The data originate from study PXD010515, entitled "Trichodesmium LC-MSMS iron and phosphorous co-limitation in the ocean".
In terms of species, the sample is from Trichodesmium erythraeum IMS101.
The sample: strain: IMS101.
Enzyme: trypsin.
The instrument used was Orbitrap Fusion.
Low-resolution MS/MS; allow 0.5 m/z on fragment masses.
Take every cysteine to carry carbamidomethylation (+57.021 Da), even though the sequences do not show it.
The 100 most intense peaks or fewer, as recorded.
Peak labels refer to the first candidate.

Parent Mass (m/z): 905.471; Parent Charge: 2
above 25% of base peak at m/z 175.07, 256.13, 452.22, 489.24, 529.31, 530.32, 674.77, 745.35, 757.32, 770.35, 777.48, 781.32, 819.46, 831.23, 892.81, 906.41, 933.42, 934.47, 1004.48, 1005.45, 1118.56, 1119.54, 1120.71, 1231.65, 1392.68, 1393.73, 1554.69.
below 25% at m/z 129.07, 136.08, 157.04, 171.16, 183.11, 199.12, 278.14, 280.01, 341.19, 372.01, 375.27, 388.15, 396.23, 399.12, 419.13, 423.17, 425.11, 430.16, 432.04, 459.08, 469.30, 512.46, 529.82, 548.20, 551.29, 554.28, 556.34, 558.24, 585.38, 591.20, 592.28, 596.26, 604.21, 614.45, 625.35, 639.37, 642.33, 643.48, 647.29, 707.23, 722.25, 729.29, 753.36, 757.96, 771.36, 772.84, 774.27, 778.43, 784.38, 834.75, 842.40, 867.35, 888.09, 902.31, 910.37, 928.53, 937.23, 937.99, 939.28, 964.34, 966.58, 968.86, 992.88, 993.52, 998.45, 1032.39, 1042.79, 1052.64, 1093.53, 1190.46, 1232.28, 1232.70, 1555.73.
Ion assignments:
- 175.07: y1
- 529.31: y5
- 642.33: y6
- 770.35: y7
- 933.42: y8
- 1004.48: y9
- 1118.56: y10
- 1231.65: y11
- 1554.69: y13
- 157.04: b2
- 256.13: b3
- 419.13: b4
- 625.35: y6-NH3
- 753.36: y7-NH3
- 129.07: a2
- 136.08: Y immonium
- 771.36: y7 M+1
- 1555.73: y13 M+1
Interpretation: GVVYCLNAYQIPIGSR (firm)
Calculated monoisotopic mass: 1808.9243 Da | Intensity explained: 25% | Bonds covered: 11 of 15 | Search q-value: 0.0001 | Source protein: DNA gyrase subunit A (gyrA, Q10X34) | Residues: 567-582 | Neutral mass: 1808.927 Da